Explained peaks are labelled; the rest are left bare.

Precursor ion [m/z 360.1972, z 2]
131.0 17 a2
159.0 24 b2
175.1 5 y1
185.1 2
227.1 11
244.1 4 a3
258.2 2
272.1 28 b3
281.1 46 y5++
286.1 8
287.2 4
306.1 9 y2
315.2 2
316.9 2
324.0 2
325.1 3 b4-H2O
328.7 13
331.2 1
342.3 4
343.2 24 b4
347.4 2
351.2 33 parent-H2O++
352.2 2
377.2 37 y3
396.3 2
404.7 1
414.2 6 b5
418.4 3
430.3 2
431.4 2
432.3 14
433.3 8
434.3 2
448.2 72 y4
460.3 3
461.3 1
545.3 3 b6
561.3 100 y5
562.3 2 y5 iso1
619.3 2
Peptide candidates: {"SALAAMR": 0.99}
Modified residues: none
Molecular formula: C29H54N10O9S
Monoisotopic mass: 718.3796 Da
Explained intensity: 81%
Bond coverage: 5 of 6
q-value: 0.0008
Observed mass: 718.380 Da

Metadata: Conditions of this sample: run type: fraction series; organism: Methanosaeta and Candidatus Velamenicoccus archaeovorus (enrichment culture); material: cells; medium: methanogenic medium with limonene as carbon source; extract: 10 000 S pellet (10kS cells); fraction: gel slice 10. The digesting enzyme was trypsin. Mass spectrometer LTQ Orbitrap Velos, fragmentation CID. Expect fragment mass errors of up to 0.5 m/z.